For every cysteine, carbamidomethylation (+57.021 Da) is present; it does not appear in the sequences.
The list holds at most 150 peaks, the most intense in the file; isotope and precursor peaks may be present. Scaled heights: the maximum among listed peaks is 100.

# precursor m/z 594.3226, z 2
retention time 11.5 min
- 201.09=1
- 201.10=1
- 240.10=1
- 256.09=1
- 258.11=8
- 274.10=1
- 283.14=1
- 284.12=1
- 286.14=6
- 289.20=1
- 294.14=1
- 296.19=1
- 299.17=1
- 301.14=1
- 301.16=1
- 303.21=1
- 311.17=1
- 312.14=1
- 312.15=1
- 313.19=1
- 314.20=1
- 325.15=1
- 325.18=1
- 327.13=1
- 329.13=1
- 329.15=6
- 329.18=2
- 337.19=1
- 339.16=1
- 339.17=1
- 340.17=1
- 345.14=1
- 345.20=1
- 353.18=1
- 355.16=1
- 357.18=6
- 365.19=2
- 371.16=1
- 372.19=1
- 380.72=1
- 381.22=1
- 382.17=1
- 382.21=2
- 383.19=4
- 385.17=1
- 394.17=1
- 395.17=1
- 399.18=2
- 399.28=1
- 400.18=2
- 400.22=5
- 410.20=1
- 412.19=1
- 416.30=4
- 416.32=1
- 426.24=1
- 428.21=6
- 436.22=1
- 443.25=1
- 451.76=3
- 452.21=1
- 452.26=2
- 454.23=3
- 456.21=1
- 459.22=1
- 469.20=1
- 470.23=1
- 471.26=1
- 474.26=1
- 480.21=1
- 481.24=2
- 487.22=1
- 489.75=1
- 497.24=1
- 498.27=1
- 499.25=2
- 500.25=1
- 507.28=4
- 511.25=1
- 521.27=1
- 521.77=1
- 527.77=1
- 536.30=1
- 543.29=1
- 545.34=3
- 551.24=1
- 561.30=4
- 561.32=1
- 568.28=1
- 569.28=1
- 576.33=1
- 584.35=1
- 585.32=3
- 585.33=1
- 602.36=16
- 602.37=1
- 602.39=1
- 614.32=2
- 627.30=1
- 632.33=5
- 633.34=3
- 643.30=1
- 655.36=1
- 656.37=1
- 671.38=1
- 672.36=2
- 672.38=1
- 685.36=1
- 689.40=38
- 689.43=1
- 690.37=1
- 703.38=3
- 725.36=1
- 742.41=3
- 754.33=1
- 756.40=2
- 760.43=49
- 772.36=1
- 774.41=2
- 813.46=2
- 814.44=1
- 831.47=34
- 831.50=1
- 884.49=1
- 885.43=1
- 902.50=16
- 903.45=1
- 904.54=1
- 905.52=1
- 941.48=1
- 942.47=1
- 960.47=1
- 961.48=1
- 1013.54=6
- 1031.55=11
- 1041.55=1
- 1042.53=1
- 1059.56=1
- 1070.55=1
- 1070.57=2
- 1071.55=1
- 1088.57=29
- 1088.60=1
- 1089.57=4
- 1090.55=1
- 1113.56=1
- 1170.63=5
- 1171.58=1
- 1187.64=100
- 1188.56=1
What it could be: {"VGEAAASGELRK": "confident, 99%"}
Mods: none | Taxon: Brucella abortus | Residues the ladder does not order: none
Fragment assignments:
- int(EA), 201.09
- int(GEA-H2O), 240.10
- int(GEA), 258.11
- b3, 286.14
- y2, 303.21
- int(GEAA), 329.15
- a4, 329.18
- b4-H2O, 339.17
- int(ASGE), 345.14
- y6 2+, 345.20
- b4, 357.18
- y7 2+, 380.72
- y3-NH3, 399.28
- a5, 400.22
- b5-H2O, 410.20
- y3, 416.30
- b5, 428.21
- y9 2+, 451.76
- y9 2+ iso1, 452.26
- b6-H2O, 481.24
- b6, 499.25
- b6 iso1, 500.25
- y10-H2O 2+, 507.28
- b11 2+, 521.27
- b11 2+ iso1, 521.77
- y4, 545.34
- b7-H2O, 568.28
- b7-H2O iso1, 569.28
- y5-H2O, 584.35
- p-H2O 2+, 585.32
- y5-NH3, 585.33
- y5, 602.36
- b8, 643.30
- y6-H2O, 671.38
- y6-NH3, 672.36
- y6, 689.40
- b9-H2O, 754.33
- y7, 760.43
- y8-H2O, 813.46
- y8-NH3, 814.44
- y8, 831.47
- y9-H2O, 884.49
- b10, 885.43
- y9, 902.50
- y10-H2O, 1013.54
- y10, 1031.55
- y11-H2O, 1070.57
- y11, 1088.57
- y11 iso1, 1089.57
- p, 1187.64

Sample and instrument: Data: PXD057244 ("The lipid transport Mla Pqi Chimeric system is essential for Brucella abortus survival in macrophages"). The sample derives from Brucella abortus. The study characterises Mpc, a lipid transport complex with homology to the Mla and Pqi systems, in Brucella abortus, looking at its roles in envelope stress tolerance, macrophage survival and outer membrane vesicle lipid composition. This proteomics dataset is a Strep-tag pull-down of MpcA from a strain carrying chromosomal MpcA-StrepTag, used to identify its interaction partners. Experimental condition: material: cell lysate; extract: Strep-tag affinity pull-down of MpcA (MagStrep XT beads). The peptides result from digestion with trypsin. The measurements were made on timsTOF Pro.